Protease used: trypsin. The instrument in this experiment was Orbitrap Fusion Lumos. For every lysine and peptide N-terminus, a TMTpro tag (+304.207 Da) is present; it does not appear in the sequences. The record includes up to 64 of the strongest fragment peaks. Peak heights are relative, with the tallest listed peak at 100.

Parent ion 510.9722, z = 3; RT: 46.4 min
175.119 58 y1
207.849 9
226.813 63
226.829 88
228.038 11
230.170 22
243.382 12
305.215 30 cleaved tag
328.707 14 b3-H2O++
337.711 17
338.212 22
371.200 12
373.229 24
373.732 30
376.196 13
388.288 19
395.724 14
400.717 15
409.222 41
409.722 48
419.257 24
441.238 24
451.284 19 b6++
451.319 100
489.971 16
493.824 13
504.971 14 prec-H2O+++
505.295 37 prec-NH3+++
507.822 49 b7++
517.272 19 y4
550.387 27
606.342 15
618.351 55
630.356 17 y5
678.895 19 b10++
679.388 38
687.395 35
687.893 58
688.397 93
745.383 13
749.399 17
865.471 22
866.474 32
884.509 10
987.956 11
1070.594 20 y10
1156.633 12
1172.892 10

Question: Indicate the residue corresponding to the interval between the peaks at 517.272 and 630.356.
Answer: The step is 113.084; leucine or isoleucine (L/I) has residue mass 113.084 and matches it.

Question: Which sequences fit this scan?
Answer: RVNGGLLVQDR
Conf.: near certain, 98%

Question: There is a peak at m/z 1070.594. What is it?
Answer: The ion observed at m/z 1070.594 is y10. It represents the last 10 residues (VNGGLLVQDR), charge 1+.

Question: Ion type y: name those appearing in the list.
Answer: y1, y4, y5 and y10.